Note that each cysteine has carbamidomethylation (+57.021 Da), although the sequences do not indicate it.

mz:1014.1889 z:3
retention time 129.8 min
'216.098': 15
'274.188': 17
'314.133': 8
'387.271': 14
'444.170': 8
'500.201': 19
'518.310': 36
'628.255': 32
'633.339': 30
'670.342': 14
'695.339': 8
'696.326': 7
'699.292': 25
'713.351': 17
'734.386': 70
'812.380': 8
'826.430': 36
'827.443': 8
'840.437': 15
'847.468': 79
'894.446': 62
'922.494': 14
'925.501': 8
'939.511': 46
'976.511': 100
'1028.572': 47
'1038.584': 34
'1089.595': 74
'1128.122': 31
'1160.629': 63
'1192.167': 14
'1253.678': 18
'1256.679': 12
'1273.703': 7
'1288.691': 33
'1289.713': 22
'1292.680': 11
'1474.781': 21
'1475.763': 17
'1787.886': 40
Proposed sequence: LGVNVDDLLVSQPDTGEQALEITDMLVR (99%)
Mods: none; Elemental formula: C130H218N34O47S; Calculated monoisotopic mass: 3039.5434 Da; Error: +0.5 ppm; Explained intensity: 77%; Protein's organism: Pseudomonas aeruginosa; Precursor neutral mass: 3039.545 Da; Residues the ladder does not order: L1-D7, S11-Q12, P13-E17, V27-R28
Fragment annotation:
976.511	y8
847.468	y7
1089.595	y9
734.386	y6
1160.629	y10
894.446	y16++
939.511	b9
1787.886	y16
826.430	b8
518.310	y4
1038.584	b10
1288.691	y11
628.255	int PDTGEQ
633.339	y5
500.201	int PDTGE
1253.678	b12
274.188	y2
713.351	b7
216.098	int SQ
387.271	y3
922.494	b9-NH3
444.170	int NVDD
695.339	b7-H2O
314.133	int PDT
696.326	b7-NH3

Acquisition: Derived from Pseudomonas aeruginosa PAO1. The study asks how Pseudomonas aeruginosa changes its proteome when it senses siderophores made by other microbes (xenosiderophores). PAO1 was grown under iron starvation with or without different xenosiderophores, and cell lysates were analysed by shotgun proteomics in biological triplicates. Recorded for this sample: strain: PAO1; material: cell lysate; medium: iron-starvation medium. Protease used: trypsin. Data acquired on Q Exactive.